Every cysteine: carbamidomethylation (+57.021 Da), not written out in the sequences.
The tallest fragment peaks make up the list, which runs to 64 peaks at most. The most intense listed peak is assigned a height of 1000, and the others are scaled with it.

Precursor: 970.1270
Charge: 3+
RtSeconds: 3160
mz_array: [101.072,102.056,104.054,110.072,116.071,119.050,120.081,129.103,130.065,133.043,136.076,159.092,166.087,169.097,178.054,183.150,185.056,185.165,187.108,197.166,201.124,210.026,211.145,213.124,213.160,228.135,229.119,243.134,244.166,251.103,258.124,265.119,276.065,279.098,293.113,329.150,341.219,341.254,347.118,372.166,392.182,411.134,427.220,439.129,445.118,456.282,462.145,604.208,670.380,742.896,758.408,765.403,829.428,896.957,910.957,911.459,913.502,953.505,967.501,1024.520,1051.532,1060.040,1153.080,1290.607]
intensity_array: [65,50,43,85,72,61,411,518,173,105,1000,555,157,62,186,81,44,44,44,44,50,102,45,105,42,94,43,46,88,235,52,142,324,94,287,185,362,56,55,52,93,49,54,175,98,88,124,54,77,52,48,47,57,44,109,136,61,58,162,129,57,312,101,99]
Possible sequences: {"KVLDVDKDGRLSSDEYLNAWCDYF": "firm"}
Mods: only the fixed ones
Formula: C129H190N32O43S
Monoisotopic mass: 2907.3385 Da
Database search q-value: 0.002
Precursor neutral mass: 2907.359 Da
Stretches of unproven order: K1-L3, V5-D6, K7-D8, G9-E15, C21-D22
Ions assigned:
imm(E): 102.056
imm(F): 120.081
imm(C(cam)): 133.043
imm(Y): 136.076
imm(W): 159.092
y1: 166.087
int(VL-28): 185.165
int(LS): 201.124
b2-17: 211.145
int(VL): 213.160
int(LN): 228.135
int(LD): 229.119
int(DY-28): 251.103
int(AW): 258.124
int(EY-28): 265.119
int(CD): 276.065
int(DY): 279.098
int(EY): 293.113
y2: 329.150
b3: 341.254
int(WC): 347.118
int(NAW): 372.166
int(CDY): 439.129
b4: 456.282
int(WCD): 462.145
y4: 604.208
b6: 670.380
b15^2+: 829.428
b16^2+: 910.957
b16^2+ M+1: 911.459
b8: 913.502
b17^2+: 967.501
b18^2+: 1024.520
b19-17^2+: 1051.532
b19^2+: 1060.040
b20^2+: 1153.080
b22^2+: 1290.607

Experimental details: In terms of species, the sample is from Macrostomum lignano. Sample conditions: strain: DV1; material: tail tissue; extract: deglycosylated. Peptides were produced with Lys-N as the protease. Note that the data were acquired on Q Exactive with HCD fragmentation.